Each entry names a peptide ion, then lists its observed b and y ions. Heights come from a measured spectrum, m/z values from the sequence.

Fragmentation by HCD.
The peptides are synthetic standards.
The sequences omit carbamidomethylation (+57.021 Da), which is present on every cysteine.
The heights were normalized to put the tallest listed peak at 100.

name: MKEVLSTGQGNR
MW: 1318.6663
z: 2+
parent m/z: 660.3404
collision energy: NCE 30
260.1427	38 <b2>
389.1853	17 <b3>
531.2634	25 <y5>
594.8202	41 <y11++>
601.3378	14 <b5>
632.3110	48 <y6>
719.3431	98 <y7>
832.4272	79 <y8>
931.4955	58 <y9>
1060.5382	100 <y10>

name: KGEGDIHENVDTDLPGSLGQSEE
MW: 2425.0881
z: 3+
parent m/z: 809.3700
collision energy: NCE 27
148.0604	29 <y1>
186.1237	3 <b2>
277.1030	8 <y2>
364.1351	19 <y3>
433.7038	5 <b8++>
490.7253	12 <b9++>
492.1936	5 <y4>
540.2595	21 <b10++>
549.2151	10 <y5>
597.7729	16 <b11++>
648.2968	10 <b12++>
662.2991	6 <y6>
705.8102	100 <b13++>
737.3577	5 <b7>
749.3312	6 <y7>
762.3522	88 <b14++>
810.8787	8 <b15++>
839.3893	9 <b16++>
882.9054	21 <b17++>
903.4054	52 <y9>
939.4474	17 <b18++>
967.9581	11 <b19++>
1031.9874	14 <b20++>

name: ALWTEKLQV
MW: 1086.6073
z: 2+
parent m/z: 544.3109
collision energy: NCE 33
118.0863	21 <y1>
185.1284	57 <b2>
246.1448	16 <y2>
359.2289	6 <y3>
371.2078	11 <b3>
452.2504	3 <y7++>
487.3239	32 <y4>
717.4141	100 <y6>
729.3930	9 <b6>
842.4771	13 <b7>
903.4935	57 <y7>
970.5356	6 <b8>

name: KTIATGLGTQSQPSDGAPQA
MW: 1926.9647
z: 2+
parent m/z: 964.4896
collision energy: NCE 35
218.1135	13 <y2>
230.1499	2 <b2>
315.1663	100 <y3>
386.2034	3 <y4>
414.2711	3 <b4>
515.3188	2 <b5>
685.4243	6 <b7>
843.4935	3 <b9>
971.5520	2 <b10>
1186.6426	6 <b12>

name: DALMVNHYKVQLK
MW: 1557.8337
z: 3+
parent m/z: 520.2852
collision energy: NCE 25
147.1128	9 <y1>
187.0713	25 <b2>
244.1656	3 <y4++>
260.1969	4 <y2>
300.1554	16 <b3>
431.1959	2 <b4>
458.2742	27 <y7++>
515.2957	15 <y8++>
564.8298	42 <y9++>
630.3501	100 <y10++>
650.3293	5 <b11++>
686.8921	86 <y11++>

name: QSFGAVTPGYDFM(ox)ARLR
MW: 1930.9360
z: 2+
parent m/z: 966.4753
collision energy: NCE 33
175.1190	100 <y1>
216.0979	25 <b2>
363.1663	33 <b3>
491.2249	23 <b5>
621.3084	21 <y10++>
691.3409	36 <b7>
809.4451	68 <y6>
902.4460	21 <y16++>
1241.6095	19 <y10>

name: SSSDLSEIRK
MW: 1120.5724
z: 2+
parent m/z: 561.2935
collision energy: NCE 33
147.1128	5 <y1>
175.0713	44 <b2>
262.1034	2 <b3>
303.2139	10 <y2>
316.6899	1 <y5++>
373.2320	15 <y6++>
377.1303	32 <b4>
416.2980	21 <y3>
430.7455	10 <y7++>
474.2614	56 <y8++>
488.2407	1 <b9++>
490.2144	7 <b5>
517.7775	28 <y9++>
545.3406	20 <y4>
577.2464	2 <b6>
632.3726	100 <y5>
706.2890	2 <b7>
745.4567	47 <y6>
860.4836	32 <y7>
947.5156	53 <y8>
975.4742	4 <b9>
1034.5476	4 <y9>

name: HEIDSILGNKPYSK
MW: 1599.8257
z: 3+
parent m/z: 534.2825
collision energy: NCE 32
147.1128	81 <y1>
199.1077	12 <y3++>
234.1448	38 <y2>
267.1088	34 <b2>
397.2082	22 <y3>
397.2138	22 <y7++>
453.7558	31 <y8++>
494.2609	72 <y4>
582.2518	83 <b5>
695.3359	79 <b6>
736.3988	24 <y6>
793.4203	100 <y7>
865.4414	30 <b8>
906.5043	50 <y8>

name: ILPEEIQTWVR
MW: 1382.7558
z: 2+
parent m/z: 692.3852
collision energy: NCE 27
175.1190	4 <y1>
227.1754	9 <b2>
274.1874	1 <y2>
324.2282	1 <b3>
460.2667	2 <y3>
561.3143	4 <y4>
579.3011	100 <y9++>
582.3134	1 <b5>
635.8431	5 <y10++>
689.3729	6 <y5>
802.4570	4 <y6>
931.4996	8 <y7>
1060.5422	3 <y8>
1157.5950	12 <y9>

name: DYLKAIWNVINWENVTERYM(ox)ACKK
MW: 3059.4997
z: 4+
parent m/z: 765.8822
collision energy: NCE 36
147.1128	25 <y1>
275.2078	18 <y2>
279.0975	49 <b2>
392.1816	16 <b3>
435.2384	13 <y3>
445.7422	6 <b7++>
486.7413	2 <y7++>
502.7636	24 <b8++>
506.2755	11 <y4>
520.2766	7 <b4>
551.2626	2 <y8++>
552.2979	13 <b9++>
591.3137	24 <b5>
601.7864	11 <y9++>
651.3207	5 <y10++>
653.3109	4 <y5>
653.3135	4 <y15+++>
704.3978	42 <b6>
708.3421	35 <y11++>
772.8634	51 <y12++>
865.9031	47 <y13++>
890.4771	21 <b7>
922.9246	100 <y14++>
972.4753	5 <y7>
979.4666	42 <y15++>
1004.5200	40 <b8>
1029.0007	5 <y16++>
1086.0222	3 <y17++>
1103.5884	25 <b9>
1202.5657	3 <y9>

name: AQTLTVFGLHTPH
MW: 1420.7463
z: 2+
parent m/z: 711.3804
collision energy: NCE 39
156.0768	63 <y1>
200.1030	100 <b2>
253.1295	72 <y2>
301.1506	48 <b3>
331.1745	2 <y6++>
354.1772	11 <y3>
404.7086	3 <y7++>
414.2347	1 <b4>
454.2429	1 <y8++>
491.2361	10 <y4>
515.2824	2 <b5>
561.3087	1 <y10++>
604.3202	2 <y5>
661.3416	7 <y6>
808.4100	11 <y7>
907.4785	4 <y8>
1008.5261	6 <y9>
1121.6102	2 <y10>
1222.6578	3 <y11>

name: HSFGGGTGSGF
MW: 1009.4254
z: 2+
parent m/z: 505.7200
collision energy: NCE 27
166.0863	100 <y1>
223.1077	70 <y2>
225.0982	7 <b2>
310.1397	10 <y3>
322.6430	6 <b7++>
372.1666	4 <b3>
429.1881	4 <b4>
486.2096	7 <b5>
543.2310	10 <b6>
639.2733	7 <y8>
644.2787	21 <b7>
701.3002	27 <b8>
788.3322	43 <b9>
845.3536	50 <b10>

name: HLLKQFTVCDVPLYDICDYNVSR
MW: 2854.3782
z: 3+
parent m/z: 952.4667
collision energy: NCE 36
175.1190	17 <y1>
251.1503	83 <b2>
262.1510	12 <y2>
361.2194	9 <y3>
364.2343	20 <b3>
377.1799	5 <y6++>
434.7556	4 <b7++>
475.2623	17 <y4>
484.2898	4 <b8++>
492.3293	8 <b4>
564.3051	3 <b9++>
620.3879	11 <b5>
621.8186	44 <b10++>
638.3256	88 <y5>
671.3528	5 <b11++>
753.3526	30 <y6>
757.8508	4 <y12++>
767.4563	16 <b6>
868.5040	8 <b7>
913.3832	77 <y7>
967.5724	18 <b8>
1026.4673	74 <y8>
1127.6030	3 <b9>
1141.4943	62 <y9>
1242.6300	20 <b10>
1304.5576	62 <y10>
1341.6984	16 <b11>
1417.6416	22 <y11>
1514.6945	100 <y12>